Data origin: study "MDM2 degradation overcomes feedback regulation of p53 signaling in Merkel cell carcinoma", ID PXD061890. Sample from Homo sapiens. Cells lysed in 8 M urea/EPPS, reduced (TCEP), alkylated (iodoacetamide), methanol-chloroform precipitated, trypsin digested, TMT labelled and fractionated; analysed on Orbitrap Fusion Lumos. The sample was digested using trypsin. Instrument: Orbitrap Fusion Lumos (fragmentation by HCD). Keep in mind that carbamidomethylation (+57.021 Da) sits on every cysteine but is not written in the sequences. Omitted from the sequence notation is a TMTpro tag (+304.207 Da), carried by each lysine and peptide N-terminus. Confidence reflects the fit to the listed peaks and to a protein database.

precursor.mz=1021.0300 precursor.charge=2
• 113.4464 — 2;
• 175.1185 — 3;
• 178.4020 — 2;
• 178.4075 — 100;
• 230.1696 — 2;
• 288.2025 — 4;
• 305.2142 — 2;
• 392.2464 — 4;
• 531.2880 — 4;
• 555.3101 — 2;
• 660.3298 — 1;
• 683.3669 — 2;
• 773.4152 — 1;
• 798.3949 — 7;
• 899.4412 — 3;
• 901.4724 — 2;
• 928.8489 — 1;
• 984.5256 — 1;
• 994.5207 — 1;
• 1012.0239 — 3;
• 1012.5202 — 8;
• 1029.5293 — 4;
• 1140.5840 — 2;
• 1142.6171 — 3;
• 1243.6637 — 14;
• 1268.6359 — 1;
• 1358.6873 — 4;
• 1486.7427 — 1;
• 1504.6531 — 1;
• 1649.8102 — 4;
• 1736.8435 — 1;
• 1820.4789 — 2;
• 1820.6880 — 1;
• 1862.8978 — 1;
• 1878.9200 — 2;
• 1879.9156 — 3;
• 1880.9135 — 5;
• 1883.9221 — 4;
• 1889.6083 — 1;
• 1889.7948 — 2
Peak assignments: 175.1185 = y1 | 288.2025 = y2 | 305.2142 = cleaved tag | 392.2464 = b1 | 531.2880 = y4 | 555.3101 = b2 | 660.3298 = y5 | 683.3669 = b3 | 773.4152 = y6 | 798.3949 = b4 | 899.4412 = b5 | 901.4724 = y7 | 984.5256 = a6 | 994.5207 = b6-H2O | 1012.0239 = prec-H2O²⁺ | 1012.5202 = b6 | 1029.5293 = y8 | 1140.5840 = b7 | 1142.6171 = y9 | 1243.6637 = y10 | 1268.6359 = b8 | 1358.6873 = y11 | 1486.7427 = y12 | 1649.8102 = y13
Best hit: SYQDTIQQLENELR
Confidence in the match: 99%
Modified residues: only the fixed ones; Chemical formula: C81[13C]7H142N22[15N]2O31; Mass error: +0.3 ppm; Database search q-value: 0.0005; Source protein: Neurofilament medium polypeptide (NEFM, P07197); Protein's organism: Homo sapiens; Cleavage: one end was not made by the enzyme; Order not fixed by the main ion series: N11-E12